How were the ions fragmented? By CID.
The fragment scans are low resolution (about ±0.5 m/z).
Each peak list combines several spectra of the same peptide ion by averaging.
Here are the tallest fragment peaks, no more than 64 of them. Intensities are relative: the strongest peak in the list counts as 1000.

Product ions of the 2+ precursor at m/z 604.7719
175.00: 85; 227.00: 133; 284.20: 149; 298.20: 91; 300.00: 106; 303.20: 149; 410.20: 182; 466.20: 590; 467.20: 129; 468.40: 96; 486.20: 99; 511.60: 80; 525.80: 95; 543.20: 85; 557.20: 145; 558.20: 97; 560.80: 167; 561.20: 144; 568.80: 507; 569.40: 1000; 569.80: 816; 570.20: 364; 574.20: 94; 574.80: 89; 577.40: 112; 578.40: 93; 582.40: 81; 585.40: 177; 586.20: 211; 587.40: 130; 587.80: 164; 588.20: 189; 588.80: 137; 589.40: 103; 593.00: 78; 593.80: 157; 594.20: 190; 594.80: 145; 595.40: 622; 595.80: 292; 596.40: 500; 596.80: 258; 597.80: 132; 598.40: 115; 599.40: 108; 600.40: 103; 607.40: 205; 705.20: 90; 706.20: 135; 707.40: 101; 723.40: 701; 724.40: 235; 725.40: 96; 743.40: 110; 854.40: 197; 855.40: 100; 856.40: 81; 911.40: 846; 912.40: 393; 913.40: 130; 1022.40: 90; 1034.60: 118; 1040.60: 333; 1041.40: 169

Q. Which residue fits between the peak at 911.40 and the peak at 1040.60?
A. The step is 129.20; glutamate (E) has residue mass 129.04 and matches it.

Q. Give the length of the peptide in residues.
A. 10 residues in total.

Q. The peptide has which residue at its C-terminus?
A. R, arginine.

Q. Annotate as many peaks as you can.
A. y(9)++ 569.40, y(7) 911.40, y(5) 723.40, y(4) 595.40, y(3) 466.20, y(7) iso1 912.40, y(8) 1040.60, precursor-H2O++ 595.80, y(5) iso1 724.40, y(6) 854.40, y(8) iso1 1041.40, y(2) 303.20, y(3) iso1 467.20, b(9) 1034.60, y(4)-H2O 577.40, b(7) 743.40, y(6) iso1 855.40, b(5) 486.20, b(3) 298.20, y(1) 175.00

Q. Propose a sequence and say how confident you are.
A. APEGMQEYQR - 0.99